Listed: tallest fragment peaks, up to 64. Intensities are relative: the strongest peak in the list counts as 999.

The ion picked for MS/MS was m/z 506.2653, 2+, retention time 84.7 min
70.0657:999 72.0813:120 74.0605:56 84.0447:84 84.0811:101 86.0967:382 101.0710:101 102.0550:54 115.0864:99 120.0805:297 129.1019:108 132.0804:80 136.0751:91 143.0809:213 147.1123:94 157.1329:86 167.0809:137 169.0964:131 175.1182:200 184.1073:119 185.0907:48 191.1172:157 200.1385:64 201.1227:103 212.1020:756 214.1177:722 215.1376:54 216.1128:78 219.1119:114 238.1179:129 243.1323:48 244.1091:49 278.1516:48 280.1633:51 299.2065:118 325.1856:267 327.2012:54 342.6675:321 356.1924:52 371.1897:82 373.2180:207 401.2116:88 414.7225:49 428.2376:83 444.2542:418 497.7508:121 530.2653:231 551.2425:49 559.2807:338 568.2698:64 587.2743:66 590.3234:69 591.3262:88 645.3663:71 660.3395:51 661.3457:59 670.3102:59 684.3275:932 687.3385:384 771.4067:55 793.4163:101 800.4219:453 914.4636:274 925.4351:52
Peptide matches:
* PNLQDAPTR, firm, 99%
Modifications: none; Elemental formula: C42H70N14O15; Mass error: +1.5 ppm; Intensity explained: 56%; Bond coverage: 7 of 8; Neutral mass: 1010.516 Da; Stretches of unproven order: P7-T8
Assignments:
175.1182 → y_1
373.2180 → y_3
444.2542 → y_4
559.2807 → y_5
687.3385 → y_6
800.4219 → y_7
914.4636 → y_8
212.1020 → b_2
325.1856 → b_3
568.2698 → b_5
356.1924 → y_3-NH3
214.1177 → y_4-NH3(2+)
670.3102 → y_6-NH3
551.2425 → b_5-NH3
184.1073 → a_2
497.7508 → p-NH3(2+)
169.0964 → internal AP
70.0657 → immonium P
74.0605 → immonium T
84.0447 → immonium Q-NH3
86.0967 → immonium L/I
101.0710 → immonium Q

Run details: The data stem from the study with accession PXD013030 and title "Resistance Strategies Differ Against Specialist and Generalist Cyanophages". The sample: organism: Synechococcus; treatment: cyanophage infection. Protease used: trypsin. The mass spectrometer used was Q Exactive, with HCD as the fragmentation method.